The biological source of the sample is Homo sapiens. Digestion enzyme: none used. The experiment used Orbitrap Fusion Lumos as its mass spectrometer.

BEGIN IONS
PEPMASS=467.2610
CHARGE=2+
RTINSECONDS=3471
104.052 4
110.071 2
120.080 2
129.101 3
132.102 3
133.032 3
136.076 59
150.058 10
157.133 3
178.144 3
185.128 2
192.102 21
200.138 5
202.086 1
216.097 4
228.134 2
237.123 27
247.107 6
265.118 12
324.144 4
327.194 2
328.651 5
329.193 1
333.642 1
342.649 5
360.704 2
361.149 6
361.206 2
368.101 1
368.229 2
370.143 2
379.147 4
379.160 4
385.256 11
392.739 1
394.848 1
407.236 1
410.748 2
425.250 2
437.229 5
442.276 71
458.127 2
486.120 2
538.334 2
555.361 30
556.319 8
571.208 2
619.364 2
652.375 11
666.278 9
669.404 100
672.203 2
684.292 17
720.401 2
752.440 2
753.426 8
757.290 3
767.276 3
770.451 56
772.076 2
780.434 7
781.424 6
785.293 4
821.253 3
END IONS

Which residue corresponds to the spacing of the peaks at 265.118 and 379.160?
Subtraction gives 114.042, which matches the residue mass of asparagine (N) (114.043).

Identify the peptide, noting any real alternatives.
YTNLGPRL (99%)

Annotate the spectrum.
132.102 [y1], 385.256 [y3], 442.276 [y4], 555.361 [y5], 669.404 [y6], 770.451 [y7], 265.118 [b2], 379.160 [b3], 368.229 [y3-NH3], 425.250 [y4-NH3], 538.334 [y5-NH3], 652.375 [y6-NH3], 752.440 [y7-H2O], 753.426 [y7-NH3], 247.107 [b2-H2O], 361.149 [b3-H2O], 237.123 [a2], 200.138 [int NL-CO], 216.097 [int TN], 228.134 [int NL], 136.076 [immonium Y]